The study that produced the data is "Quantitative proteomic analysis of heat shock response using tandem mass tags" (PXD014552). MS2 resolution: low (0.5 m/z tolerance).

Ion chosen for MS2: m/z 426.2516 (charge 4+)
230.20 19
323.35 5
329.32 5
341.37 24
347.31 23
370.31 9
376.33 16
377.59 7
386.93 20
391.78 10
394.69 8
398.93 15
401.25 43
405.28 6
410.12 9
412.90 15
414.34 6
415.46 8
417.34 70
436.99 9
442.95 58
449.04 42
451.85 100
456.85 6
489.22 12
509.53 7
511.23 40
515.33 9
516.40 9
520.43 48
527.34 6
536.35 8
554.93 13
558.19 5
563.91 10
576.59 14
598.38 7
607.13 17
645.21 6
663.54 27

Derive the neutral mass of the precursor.
The neutral mass is 1700.977 Da, from (m/z − 1.00728) × 4.

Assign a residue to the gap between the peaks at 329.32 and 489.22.
Gap 159.90: cysteine (C) with carbamidomethylation, residue mass 160.03.

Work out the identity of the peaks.
376.33 -> y1, 520.43 -> y7++, 563.91 -> y8++, 329.32 -> b1, 489.22 -> b2, 576.59 -> b3, 663.54 -> b4, 536.35 -> b8++, 391.78 -> b5-H2O++, 527.34 -> b8-H2O++

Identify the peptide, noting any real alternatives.
- (tmt)-VC(cam)SSHTGLVRK(tmt): very high

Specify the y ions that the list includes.
y1, y7 and y8.

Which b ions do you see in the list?
b1, b2, b3, b4 and b8.

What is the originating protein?
Small ribosomal subunit protein uS14B (RPS29B, P41058), residues 23 to 33.

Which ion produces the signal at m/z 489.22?
The peak at m/z 489.22 is the ion b2, which here means the first 2 residues (VC), charge 1+.